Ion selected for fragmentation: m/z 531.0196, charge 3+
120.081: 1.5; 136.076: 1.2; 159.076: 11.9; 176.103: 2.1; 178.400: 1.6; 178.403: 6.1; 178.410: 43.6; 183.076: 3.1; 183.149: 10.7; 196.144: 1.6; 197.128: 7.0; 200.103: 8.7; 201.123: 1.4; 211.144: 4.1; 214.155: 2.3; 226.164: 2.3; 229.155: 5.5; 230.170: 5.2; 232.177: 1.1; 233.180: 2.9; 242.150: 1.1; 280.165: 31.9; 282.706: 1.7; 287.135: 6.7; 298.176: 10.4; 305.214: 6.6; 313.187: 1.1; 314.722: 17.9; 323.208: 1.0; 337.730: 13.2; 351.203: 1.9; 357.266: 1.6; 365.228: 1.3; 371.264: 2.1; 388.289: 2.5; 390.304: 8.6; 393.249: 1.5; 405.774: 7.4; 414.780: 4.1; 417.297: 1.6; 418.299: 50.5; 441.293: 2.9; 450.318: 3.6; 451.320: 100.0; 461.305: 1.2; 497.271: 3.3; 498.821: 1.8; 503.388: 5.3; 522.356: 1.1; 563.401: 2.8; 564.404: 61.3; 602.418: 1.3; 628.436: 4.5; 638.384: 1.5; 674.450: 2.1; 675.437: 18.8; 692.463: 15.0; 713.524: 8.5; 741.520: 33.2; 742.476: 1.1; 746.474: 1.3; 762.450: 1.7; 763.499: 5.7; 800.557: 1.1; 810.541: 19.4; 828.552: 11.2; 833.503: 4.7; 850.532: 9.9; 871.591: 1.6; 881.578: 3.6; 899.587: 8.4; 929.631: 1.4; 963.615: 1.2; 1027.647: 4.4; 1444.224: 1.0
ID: [TMTpro]-IIPISAQLK[TMTpro]
Confidence: 99%
Other possibilities: nothing close
PTMs: a TMTpro tag on the N-terminus and a TMTpro tag on K9
Calculated mass: 1590.0366 Da
Intensity explained: 75%
Termini: one end was not made by the enzyme
Labelled peaks:
  451.320 y1
  226.164 y1++
  564.404 y2
  282.706 y2++
  692.463 y3
  763.499 y4
  850.532 y5
  963.615 y6
  418.299 b1
  628.436 b3
  741.520 b4
  828.552 b5
  899.587 b6
  1027.647 b7
  674.450 y3-H2O
  675.437 y3-NH3
  746.474 y4-NH3
  833.503 y5-NH3
  810.541 b5-H2O
  881.578 b6-H2O
  390.304 a1
  503.388 a2
  713.524 a4
  800.557 a5
  871.591 a6
  159.076 int SA
  183.149 int IP-CO
  200.103 int AQ
  201.123 int IS
  211.144 int IP
  214.155 int QL-CO
  242.150 int QL
  280.165 int PIS-H2O
  287.135 int SAQ
  298.176 int PIS
  313.187 int AQL
  497.271 int PISAQ
  305.214 cleaved tag

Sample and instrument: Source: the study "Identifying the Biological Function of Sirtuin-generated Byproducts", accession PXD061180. The sample comes from Homo sapiens. The sample: strain: HCT116; material: cell lysate; extract: soluble fraction after 48-58 °C heat gradient; multiplexed treatments: water control, O-acetyl-ADP-ribose, ADP-ribose, nicotinamide, NAD, AMP (1 mM each). For digestion, trypsin was used. Data were collected with HCD fragmentation on Orbitrap Fusion Lumos.